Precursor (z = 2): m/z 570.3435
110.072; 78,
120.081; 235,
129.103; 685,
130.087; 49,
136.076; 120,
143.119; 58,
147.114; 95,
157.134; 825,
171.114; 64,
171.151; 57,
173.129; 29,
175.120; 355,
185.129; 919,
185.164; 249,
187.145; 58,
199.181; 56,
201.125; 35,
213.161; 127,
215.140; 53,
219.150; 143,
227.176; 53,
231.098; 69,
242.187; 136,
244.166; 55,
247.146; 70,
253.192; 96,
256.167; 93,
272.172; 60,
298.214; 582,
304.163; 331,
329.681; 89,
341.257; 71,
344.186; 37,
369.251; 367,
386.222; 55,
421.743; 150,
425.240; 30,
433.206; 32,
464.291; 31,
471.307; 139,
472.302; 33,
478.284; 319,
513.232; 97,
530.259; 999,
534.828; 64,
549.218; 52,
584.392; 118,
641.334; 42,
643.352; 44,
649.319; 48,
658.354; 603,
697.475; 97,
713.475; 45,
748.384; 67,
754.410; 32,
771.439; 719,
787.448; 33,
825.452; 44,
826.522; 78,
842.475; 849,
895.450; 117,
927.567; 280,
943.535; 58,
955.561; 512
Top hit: ALLALKPEER, high
Mass error: +1.3 ppm
Share of listed intensity explained: 68%
Cleavages seen: 9 of 9
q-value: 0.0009
Peak identities: {"a(2)": 157.13, "y(1)": 175.12, "b(2)": 185.13, "LL-CO internal": 199.18, "LL internal": 227.18, "LK internal": 242.19, "b(3)": 298.21, "y(2)": 304.16, "y(5)++": 329.68, "a(4)": 341.26, "b(4)": 369.25, "y(6)++": 386.22, "y(7)++": 421.74, "y(3)": 433.21, "y(8)++": 478.28, "y(4)-NH3": 513.23, "y(4)": 530.26, "y(9)++": 534.83, "y(5)-NH3": 641.33, "y(5)": 658.35, "y(6)-NH3": 754.41, "y(6)": 771.44, "y(7)-NH3": 825.45, "y(7)": 842.48, "y(8)": 955.56}
Probably mixed in: IVTEILPAKR, 2+, precursor 570.36. Ions: b(2) 213.16, y(4) 471.31, y(5) 584.39, y(6) 697.48, y(7) 826.52, y(8) 927.57

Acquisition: For digestion, trypsin was used. The fragmentation method was HCD.